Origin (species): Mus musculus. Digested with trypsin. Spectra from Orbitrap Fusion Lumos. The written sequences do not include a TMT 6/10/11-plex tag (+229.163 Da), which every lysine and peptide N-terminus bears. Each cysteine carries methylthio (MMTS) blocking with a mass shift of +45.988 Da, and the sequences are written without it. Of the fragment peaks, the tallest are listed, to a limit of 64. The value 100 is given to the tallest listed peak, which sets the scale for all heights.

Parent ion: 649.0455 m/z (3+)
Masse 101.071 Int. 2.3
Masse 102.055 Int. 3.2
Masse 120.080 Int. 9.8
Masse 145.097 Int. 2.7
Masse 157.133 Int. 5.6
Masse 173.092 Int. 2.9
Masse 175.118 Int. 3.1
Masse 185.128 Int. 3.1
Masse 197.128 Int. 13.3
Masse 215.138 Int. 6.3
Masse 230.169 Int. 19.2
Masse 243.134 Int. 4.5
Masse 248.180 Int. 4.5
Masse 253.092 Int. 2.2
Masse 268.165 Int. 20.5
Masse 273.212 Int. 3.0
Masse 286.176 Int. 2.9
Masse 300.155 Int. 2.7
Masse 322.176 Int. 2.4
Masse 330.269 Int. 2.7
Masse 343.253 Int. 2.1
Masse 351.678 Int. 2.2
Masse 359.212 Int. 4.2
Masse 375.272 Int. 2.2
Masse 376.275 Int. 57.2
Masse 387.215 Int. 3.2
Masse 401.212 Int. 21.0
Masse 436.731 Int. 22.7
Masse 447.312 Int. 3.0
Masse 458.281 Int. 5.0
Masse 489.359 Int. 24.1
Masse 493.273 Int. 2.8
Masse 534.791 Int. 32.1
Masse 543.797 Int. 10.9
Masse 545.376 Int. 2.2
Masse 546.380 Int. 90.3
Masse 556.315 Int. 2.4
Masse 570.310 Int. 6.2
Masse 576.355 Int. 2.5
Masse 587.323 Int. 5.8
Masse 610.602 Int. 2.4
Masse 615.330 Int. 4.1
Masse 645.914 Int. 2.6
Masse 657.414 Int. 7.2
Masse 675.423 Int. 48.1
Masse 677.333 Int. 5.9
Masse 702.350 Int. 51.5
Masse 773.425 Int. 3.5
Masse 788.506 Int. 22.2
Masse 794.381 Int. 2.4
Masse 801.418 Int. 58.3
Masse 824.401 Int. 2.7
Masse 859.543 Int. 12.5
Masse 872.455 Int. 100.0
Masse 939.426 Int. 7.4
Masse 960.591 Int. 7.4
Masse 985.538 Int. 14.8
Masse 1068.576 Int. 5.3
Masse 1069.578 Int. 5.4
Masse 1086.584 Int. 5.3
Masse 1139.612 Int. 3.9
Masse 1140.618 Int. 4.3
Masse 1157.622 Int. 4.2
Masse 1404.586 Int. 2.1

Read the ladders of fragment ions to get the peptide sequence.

A neutral mass of 1944.115 Da follows from the precursor at m/z 649.0455 with charge 3+.

Take water plus a proton (19.018) as the start and read the y series from the C-terminus:
y1 376.275: +357.257 = K(+229.16)
y2 489.359: +113.084 = L/I
y3 546.380: +57.021 = G
y4 675.423: +129.043 = E
y5 788.506: +113.083 = L/I
y6 859.543: +71.037 = A
y7 960.591: +101.048 = T
From the last y ion to the whole peptide (MH+): 984.53 = unidentified residues

b ions: N-terminus first, starting mass one proton (1.007):
b1 359.212: +358.205 = E with the terminal +229.16
b2 458.281: +99.069 = V
b3 587.323: +129.042 = E
b4 702.350: +115.027 = perhaps D
b5 801.418: +99.068 = V
b6 872.455: +71.037 = A
b7 985.538: +113.083 = L/I
b8 1086.584: +101.046 = T
b9 1157.622: +71.038 = A

Reading, N- to C-terminus: EVE<115.027>VALTALEGLK (unresolved stretches are given as masses). Read L as L or I.

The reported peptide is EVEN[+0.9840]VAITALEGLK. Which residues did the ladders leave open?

N[+0.9840] weighs 115.027, for the gap of 115.027.
The peptide's calculated mass is 1944.119 Da.

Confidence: confident
Marked peaks: {"Imm-E": 102.055, "int. TA-CO": 145.097, "int. AI-CO": 157.133, "int. TA": 173.092, "int. AI": 185.128, "int. IT-H2O": 197.128, "int. IT": 215.138, "cleaved tag": 230.169, "int. LE": 243.134, "int. AIT-H2O": 268.165, "int. AIT": 286.176, "int. LEG": 300.155, "b1": 359.212, "y1": 376.275, "b2": 458.281, "y2": 489.359, "y3": 546.380, "b3": 587.323, "y4-H2O": 657.414, "y4": 675.423, "b4": 702.350, "a5": 773.425, "y5": 788.506, "b5": 801.418, "y6": 859.543, "b6": 872.455, "y7": 960.591, "b7": 985.538, "b8-H2O": 1068.576, "b8-H2O M+1": 1069.578, "b8": 1086.584, "b9-H2O": 1139.612, "b9-H2O M+1": 1140.618, "b9": 1157.622}